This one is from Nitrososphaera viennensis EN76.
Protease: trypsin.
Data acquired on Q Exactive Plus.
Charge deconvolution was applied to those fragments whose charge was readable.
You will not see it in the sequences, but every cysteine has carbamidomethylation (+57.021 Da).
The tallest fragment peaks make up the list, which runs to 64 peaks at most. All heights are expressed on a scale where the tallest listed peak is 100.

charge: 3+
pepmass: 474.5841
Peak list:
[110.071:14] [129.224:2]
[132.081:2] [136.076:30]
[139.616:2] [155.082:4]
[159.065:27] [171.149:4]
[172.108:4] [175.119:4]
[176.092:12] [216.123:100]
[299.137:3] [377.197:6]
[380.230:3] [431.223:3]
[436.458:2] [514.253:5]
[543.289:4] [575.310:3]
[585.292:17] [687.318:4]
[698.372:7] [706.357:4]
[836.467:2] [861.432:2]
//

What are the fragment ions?
imm Y (136.076) | y5 (585.292) | imm H (110.071) | y6 (698.372) | y3 (377.197) | y4 (514.253) | b6-H2O (706.357) | b5-H2O (543.289) | y1 (175.119) | a2 (172.108) | y7(2+) (431.223) | b4-H2O (380.230) | y7 (861.432)

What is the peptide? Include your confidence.
#1 QAVVYYLAHAMR	high, 99%

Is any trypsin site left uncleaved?
It has none.

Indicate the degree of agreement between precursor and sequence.
Using the theoretical m/z of 474.5835, one obtains an error of +1.4 ppm.

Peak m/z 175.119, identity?
The peak at m/z 175.119 is the ion y1, which here means the last residue (R), charge 1+.